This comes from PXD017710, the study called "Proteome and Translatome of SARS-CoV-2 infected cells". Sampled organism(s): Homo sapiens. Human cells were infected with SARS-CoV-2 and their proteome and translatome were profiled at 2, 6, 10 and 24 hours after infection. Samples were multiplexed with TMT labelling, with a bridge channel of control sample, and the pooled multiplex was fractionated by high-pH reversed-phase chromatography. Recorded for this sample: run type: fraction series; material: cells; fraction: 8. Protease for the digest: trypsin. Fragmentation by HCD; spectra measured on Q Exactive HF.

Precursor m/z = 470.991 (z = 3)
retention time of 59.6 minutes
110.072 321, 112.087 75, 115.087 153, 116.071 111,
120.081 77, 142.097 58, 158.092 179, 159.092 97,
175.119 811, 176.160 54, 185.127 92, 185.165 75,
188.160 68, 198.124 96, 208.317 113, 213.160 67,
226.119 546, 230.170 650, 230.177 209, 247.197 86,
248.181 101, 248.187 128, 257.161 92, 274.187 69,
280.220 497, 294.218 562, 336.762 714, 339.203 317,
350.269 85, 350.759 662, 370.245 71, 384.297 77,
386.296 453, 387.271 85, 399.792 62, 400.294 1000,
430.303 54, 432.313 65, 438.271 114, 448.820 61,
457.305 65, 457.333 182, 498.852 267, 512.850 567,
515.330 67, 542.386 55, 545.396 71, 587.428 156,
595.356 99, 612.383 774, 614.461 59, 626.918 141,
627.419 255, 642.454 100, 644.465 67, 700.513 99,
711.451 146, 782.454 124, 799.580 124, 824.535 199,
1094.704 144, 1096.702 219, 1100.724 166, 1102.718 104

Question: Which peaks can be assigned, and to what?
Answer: 175.119 y1, 274.187 y2, 387.271 y3, 515.330 y4, 612.383 y5, 711.451 y6, 824.535 y7, 587.428 b1, 294.218 b1(2+), 700.513 b2, 350.759 b2(2+), 799.580 b3, 400.294 b3(2+), 448.820 b4(2+), 512.850 b5(2+), 158.092 y1-NH3, 257.161 y2-NH3, 370.245 y3-NH3, 595.356 y5-NH3, 185.165 int. LV-CO, 198.124 int. PQ-CO, 213.160 int. LV, 226.119 int. PQ, 339.203 int. PQL, 438.271 int. LVPQ, 112.087 imm R-NH3, 230.170 cleaved tag

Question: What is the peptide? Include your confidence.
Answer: (tmt)-K(tmt)LVPQLVR
Conf.: confident

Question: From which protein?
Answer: AP-1 complex subunit gamma-1 (AP1G1, O43747), residues 214 to 221.

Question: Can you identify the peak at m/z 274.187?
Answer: For m/z 274.187, the assignment is y2: the last 2 residues (VR), charge 1+.